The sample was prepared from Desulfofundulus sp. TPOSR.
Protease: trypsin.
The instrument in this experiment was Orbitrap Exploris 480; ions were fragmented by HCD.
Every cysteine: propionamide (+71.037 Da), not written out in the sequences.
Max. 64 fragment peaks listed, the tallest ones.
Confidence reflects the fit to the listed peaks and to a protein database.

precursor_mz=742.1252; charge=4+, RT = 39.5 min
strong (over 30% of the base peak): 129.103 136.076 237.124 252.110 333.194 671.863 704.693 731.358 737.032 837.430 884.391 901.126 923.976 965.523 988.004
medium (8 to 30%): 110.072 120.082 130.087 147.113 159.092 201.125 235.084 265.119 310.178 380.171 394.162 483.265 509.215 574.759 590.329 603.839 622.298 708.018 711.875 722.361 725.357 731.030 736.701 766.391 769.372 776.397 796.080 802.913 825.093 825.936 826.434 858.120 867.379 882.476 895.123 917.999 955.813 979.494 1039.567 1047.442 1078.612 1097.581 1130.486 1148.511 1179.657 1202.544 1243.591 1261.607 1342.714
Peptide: TYEVSGHDLEALVETDTRFHELIYK
ID confidence: 99%
PTMs: none
Error: +7.1 ppm
Backbone bonds with an ion: 13 of 24
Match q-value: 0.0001
From protein: DNA-binding transcriptional regulator, GntR family (SAMN02745219_00758, A0A1M6CUF7)
Location: 124-148
Order not shown by the fragments: T1-Y2, G6-E10, T15-D16, T17-H20, E21-I23
Interpreted peaks: {"y1": 147.113, "y2": 310.178, "y5^2": 333.194, "y9^2": 603.839, "y11^2": 711.875, "y12^2": 776.397, "y13^2": 825.936, "y14^2": 882.476, "y15^2": 917.999, "y20^3": 796.080, "y21^3": 825.093, "y22^3": 858.120, "y23^3": 901.126, "b2": 265.119, "b3": 394.162, "b11": 1202.544, "y1-H2O": 129.103, "y1-NH3": 130.087, "a2": 237.124, "imm. H": 110.072, "imm. F": 120.082, "imm. Y": 136.076, "y13^2 iso1": 826.434}